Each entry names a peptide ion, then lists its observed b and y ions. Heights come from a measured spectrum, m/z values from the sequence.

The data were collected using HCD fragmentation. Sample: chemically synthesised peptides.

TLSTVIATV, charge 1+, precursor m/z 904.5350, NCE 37
215.139   1.000 b2 | 219.134   0.093 y2 | 302.171   0.204 b3 | 403.219   0.089 b4 | 502.287   0.078 b5

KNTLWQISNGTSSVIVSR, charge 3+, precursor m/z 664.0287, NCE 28
175.119   0.361 y1 | 262.151   0.117 y2 | 361.219   0.291 y3 | 386.211   0.153 b6 2+ | 457.277   0.287 b4 | 474.303   0.952 y4 | 571.801   0.091 b10 2+ | 573.372   0.378 y5
660.404   0.690 y6 | 747.436   1.000 y7 | 767.405   0.125 y14 2+ | 771.415   0.620 b6 | 884.499   0.463 b7 | 905.505   0.558 y9 | 1019.548   0.363 y10 | 1106.580   0.360 y11

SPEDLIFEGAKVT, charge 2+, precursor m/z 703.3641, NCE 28
120.066   0.116 y1 | 185.092   0.387 b2 | 219.134   0.311 y2 | 314.135   0.286 b3 | 347.229   0.312 y3 | 418.266   0.067 y4 | 429.162   0.636 b4 | 475.287   0.347 y5
542.246   0.889 b5 | 594.301   0.155 b11 2+ | 604.330   0.318 y6 | 611.322   0.019 y11 2+ | 643.835   0.881 b12 2+ | 655.330   0.630 b6 | 659.848   0.430 y12 2+ | 751.398   1.000 y7
802.398   0.148 b7 | 864.483   0.584 y8 | 931.441   0.214 b8 | 977.567   0.208 y9 | 988.462   0.104 b9 | 1059.499   0.465 b10 | 1092.594   0.309 y10 | 1187.594   0.237 b11
1221.636   0.233 y11 | 1286.663   0.070 b12 | 1318.689   0.015 y12

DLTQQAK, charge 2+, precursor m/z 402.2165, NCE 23
147.113   0.032 y1 | 218.150   0.003 y2 | 229.118   0.243 b2 | 288.161   0.012 y5 2+ | 344.703   0.007 y6 2+ | 575.315   1.000 y5

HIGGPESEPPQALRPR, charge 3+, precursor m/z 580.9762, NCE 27
175.119   0.007 y1 | 251.150   0.239 b2 | 272.172   0.011 y2 | 308.172   0.015 b3 | 365.193   0.013 b4 | 467.783   0.235 y8 2+ | 575.820   0.037 y10 2+ | 591.289   0.009 b6
688.868   0.043 y12 2+ | 717.378   0.071 y13 2+ | 735.378   0.009 b14 2+ | 745.889   1.000 y14 2+ | 802.431   0.179 y15 2+ | 807.363   0.081 b8 | 837.505   0.009 y7

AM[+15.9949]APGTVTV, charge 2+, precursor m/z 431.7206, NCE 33
118.086   0.582 y1 | 219.080   0.357 b2 | 219.134   1.000 y2 | 290.117   0.286 b3 | 444.191   0.037 b5 | 545.239   0.282 b6 | 644.307   0.071 b7

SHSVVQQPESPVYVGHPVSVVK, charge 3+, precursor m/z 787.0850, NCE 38
147.113   0.177 y1 | 225.098   1.000 b2 | 246.181   0.112 y2 | 312.130   0.517 b3 | 319.666   0.059 b6 2+ | 345.250   0.050 y3 | 383.235   0.174 y7 2+ | 383.696   0.024 b7 2+
411.199   0.384 b4 | 432.222   0.016 b8 2+ | 432.282   0.160 y4 | 510.267   0.448 b5 | 531.350   0.033 y5 | 540.259   0.017 b10 2+ | 628.403   0.579 y6 | 638.320   0.266 b12 2+
638.326   0.266 b6 | 640.872   0.013 y12 2+ | 765.462   0.068 y7 | 766.384   0.307 b7 | 797.435   0.013 y15 2+ | 822.483   0.219 y8 | 921.552   0.107 y9 | 992.480   0.024 b9
1079.512   0.029 b10 | 1084.615   0.130 y10 | 1176.564   0.012 b11 | 1183.683   0.022 y11 | 1275.633   0.018 b12 | 1280.736   0.096 y12 | 1367.768   0.036 y13 | 1593.864   0.033 y15

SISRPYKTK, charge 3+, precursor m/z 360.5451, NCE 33
147.113   0.683 y1 | 201.123   0.161 b2 | 248.160   0.459 y2 | 376.255   0.076 y3 | 396.740   0.036 y6 2+ | 440.256   1.000 y7 2+ | 444.257   0.033 b4 | 496.798   0.120 y8 2+
539.319   0.048 y4 | 636.372   0.239 y5 | 879.505   0.035 y7

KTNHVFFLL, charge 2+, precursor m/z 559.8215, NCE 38
132.102   0.646 y1 | 241.130   0.170 b4 2+ | 245.186   0.635 y2 | 290.664   0.450 b5 2+ | 344.193   0.055 b3 | 364.198   0.759 b6 2+ | 437.732   0.349 b7 2+ | 481.252   0.948 b4
580.320   0.866 b5 | 727.389   0.960 b6 | 874.457   1.000 b7 | 987.541   0.091 b8

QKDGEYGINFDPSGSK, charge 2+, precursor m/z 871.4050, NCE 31
147.113   0.042 y1 | 234.145   0.047 y2 | 257.161   0.019 b2 | 291.166   0.083 y3 | 372.188   0.040 b3 | 378.198   0.068 y4 | 475.251   1.000 y5 | 558.252   0.019 b5
590.278   0.107 y6 | 721.315   0.015 b6 | 737.346   0.079 y7 | 807.376   0.095 y15 2+ | 851.389   0.192 y8 | 891.421   0.023 b8 | 964.473   0.047 y9 | 1021.495   0.224 y10
1184.558   0.203 y11 | 1267.559   0.076 b11 | 1370.622   0.038 y13 | 1485.649   0.091 y14

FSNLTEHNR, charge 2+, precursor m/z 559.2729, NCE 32
175.119   0.089 y1 | 235.108   0.155 b2 | 289.162   0.127 y2 | 328.659   0.039 y5 2+ | 349.151   0.234 b3 | 385.201   0.088 y6 2+ | 426.221   0.291 y3 | 442.223   0.209 y7 2+
462.235   0.044 b4 | 485.739   0.345 y8 2+ | 555.263   0.340 y4 | 563.282   0.014 b5 | 656.311   1.000 y5 | 692.325   0.011 b6 | 769.395   0.343 y6 | 829.384   0.016 b7
883.438   0.389 y7 | 943.427   0.009 b8 | 970.470   0.208 y8

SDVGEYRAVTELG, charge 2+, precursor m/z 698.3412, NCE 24
189.123   0.489 y2 | 203.066   0.109 b2 | 302.135   0.153 b3 | 318.166   0.079 y3 | 359.156   0.065 b4 | 419.214   0.194 y4 | 439.704   0.020 b8 2+ | 488.199   0.102 b5
489.238   0.090 b9 2+ | 539.762   0.116 b10 2+ | 589.319   0.016 y6 | 597.312   0.073 y11 2+ | 604.283   0.635 b11 2+ | 651.262   0.030 b6 | 660.825   0.303 b12 2+ | 745.420   0.067 y7
807.363   0.074 b7 | 878.400   0.087 b8 | 908.484   0.178 y8 | 977.469   0.565 b9 | 1037.526   0.054 y9 | 1078.516   0.248 b10 | 1094.548   0.348 y10 | 1193.616   0.042 y11
1207.559   1.000 b11

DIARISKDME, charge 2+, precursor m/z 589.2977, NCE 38
148.060   1.000 y1 | 229.118   0.370 b2 | 279.101   0.227 y2 | 300.155   0.056 b3 | 392.737   0.113 b7 2+ | 450.251   0.706 b8 2+ | 456.257   0.340 b4 | 475.242   0.078 y8 2+
515.771   0.134 b9 2+ | 522.223   0.042 y4 | 569.341   0.110 b5 | 609.255   0.037 y5 | 656.373   0.179 b6 | 784.468   0.354 b7 | 899.495   0.575 b8 | 949.477   0.131 y8